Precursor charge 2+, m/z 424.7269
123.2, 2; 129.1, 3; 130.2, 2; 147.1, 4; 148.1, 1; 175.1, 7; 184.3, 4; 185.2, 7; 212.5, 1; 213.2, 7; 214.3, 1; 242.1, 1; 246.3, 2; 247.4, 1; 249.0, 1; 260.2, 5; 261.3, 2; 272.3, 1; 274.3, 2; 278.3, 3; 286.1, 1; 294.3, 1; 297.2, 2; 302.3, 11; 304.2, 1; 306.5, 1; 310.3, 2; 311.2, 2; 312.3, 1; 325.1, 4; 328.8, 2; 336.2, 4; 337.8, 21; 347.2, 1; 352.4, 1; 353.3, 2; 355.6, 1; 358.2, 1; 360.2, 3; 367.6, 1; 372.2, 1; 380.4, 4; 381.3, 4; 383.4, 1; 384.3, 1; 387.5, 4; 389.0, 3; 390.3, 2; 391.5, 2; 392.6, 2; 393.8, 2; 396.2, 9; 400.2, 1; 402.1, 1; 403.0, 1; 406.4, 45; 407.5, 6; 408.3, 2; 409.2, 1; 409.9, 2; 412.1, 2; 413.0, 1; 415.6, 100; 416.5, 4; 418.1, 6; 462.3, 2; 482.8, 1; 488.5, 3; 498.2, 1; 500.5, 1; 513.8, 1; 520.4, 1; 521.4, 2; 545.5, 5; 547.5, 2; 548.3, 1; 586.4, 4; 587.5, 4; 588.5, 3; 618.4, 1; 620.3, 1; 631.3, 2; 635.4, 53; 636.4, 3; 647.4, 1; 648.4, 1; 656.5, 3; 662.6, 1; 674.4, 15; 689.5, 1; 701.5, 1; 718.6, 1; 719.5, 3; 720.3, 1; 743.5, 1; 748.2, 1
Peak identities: 387.5 (y3) | 488.5 (y4) | 545.5 (y5) | 337.8 (y6++) | 381.3 (y7++) | 462.3 (b5) | 147.1 (a2) | 674.4 (y6 or b7) | 415.6 (p-H2O++)
Potential peptides: {"SSEGTLVR": "secure, 99%"}
Theoretical neutral mass: 847.4399 Da | Backbone bonds with an ion: 5 of 7 | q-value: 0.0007 | Protein: Large ribosomal subunit protein uL24 (rplX, Q8A487) | Species: Bacteroides thetaiotaomicron | Order taken from the database: L6-R8

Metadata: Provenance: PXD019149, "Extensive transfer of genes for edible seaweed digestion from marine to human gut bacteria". Species: Bacteroides thetaiotaomicron. Sample conditions: strain: 3731. Protease used: trypsin. MS2 spectra: CID, acquired on LTQ Orbitrap Classic. Fragment m/z values are accurate only to about 0.5.